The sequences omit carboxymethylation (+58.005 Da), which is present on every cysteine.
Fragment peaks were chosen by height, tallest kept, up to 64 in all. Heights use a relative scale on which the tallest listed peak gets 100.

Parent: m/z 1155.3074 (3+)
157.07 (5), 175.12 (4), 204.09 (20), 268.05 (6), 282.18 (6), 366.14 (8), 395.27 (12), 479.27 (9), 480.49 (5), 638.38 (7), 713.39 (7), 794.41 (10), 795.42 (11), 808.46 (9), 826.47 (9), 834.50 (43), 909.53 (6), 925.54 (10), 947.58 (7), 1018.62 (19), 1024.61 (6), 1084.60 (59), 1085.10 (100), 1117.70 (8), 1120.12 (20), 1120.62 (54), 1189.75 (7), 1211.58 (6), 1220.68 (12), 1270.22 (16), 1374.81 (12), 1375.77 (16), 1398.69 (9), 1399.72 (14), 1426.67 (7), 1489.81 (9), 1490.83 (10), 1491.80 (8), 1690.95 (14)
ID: LVVTVADQVVSLAPGPQ[Deamidated]VTVDGEAVALPVAVGHVR - 35%
Fragment annotation:
ion	m/z
y22^2+	1085.10
y33^3+	1084.60
y23^2+	1120.62
y8	834.50
y10	1018.62
y26^2+	1270.22
b14-NH3	1375.77
y25^2+	1220.68
b4-H2O	395.27
y14	1374.81
b9	925.54
b8	826.47
b8-H2O	808.46
y15	1489.81
y11	1117.70
y9	947.58
y6	638.38
LAP internal	282.18
b10	1024.61
y1	175.12

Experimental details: The sample analysed here came from Sus scrofa. Conditions of this sample: material: vocal fold; treatment: decellularized. Cleavage enzyme: trypsin. Instrument: Orbitrap Fusion.